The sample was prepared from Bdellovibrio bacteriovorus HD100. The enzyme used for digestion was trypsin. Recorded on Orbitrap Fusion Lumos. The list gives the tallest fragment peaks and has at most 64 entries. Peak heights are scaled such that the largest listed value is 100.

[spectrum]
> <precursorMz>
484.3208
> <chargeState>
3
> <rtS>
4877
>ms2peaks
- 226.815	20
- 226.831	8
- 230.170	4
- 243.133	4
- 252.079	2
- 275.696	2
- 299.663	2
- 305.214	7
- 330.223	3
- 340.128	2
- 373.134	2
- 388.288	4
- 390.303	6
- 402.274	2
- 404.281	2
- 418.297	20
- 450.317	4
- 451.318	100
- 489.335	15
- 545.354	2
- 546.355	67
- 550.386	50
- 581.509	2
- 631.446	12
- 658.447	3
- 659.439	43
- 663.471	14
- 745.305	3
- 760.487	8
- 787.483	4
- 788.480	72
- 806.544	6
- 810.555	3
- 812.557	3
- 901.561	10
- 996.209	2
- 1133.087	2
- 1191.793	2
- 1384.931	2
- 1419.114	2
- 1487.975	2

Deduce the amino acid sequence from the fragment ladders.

Given a precursor m/z of 484.3208 and a charge of 3+, the neutral mass equals 1449.941 Da.

y ions: C-terminus first, starting mass water plus a proton (19.018):
y1 451.318: +432.300 = K(+304.21)
y2 550.386: +99.068 = V
y3 663.471: +113.085 = L/I
Beyond the last y ion, up to the whole peptide (MH+): 787.48 = a gap, not read here

b-ion series, N-terminus onward, starting at 1.007 (a proton):
b1 418.297: +417.290 = L/I with the terminal +304.21
b2 489.335: +71.038 = A
b3 546.355: +57.020 = G
b4 659.439: +113.084 = L/I
b5 788.480: +129.041 = E
b6 901.561: +113.081 = L/I
MH+ - H2O - last b ion: 531.38 = a gap that may be K(+304.21) + V (this step gives no order)

For the matched peptide, (tmtpro)-LAGLELVK(tmtpro), the calculated mass is 1449.942 Da. Telling L from I takes more than these masses.

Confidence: 0.99
Fragment matches: 451.318 y1 | 788.480 b5 | 546.355 b3 | 550.386 y2 | 659.439 b4 | 418.297 b1 | 489.335 b2 | 663.471 y3 | 631.446 a4 | 901.561 b6 | 760.487 a5 | 305.214 whole tag | 390.303 a1 | 243.133 int. LE | 275.696 y2++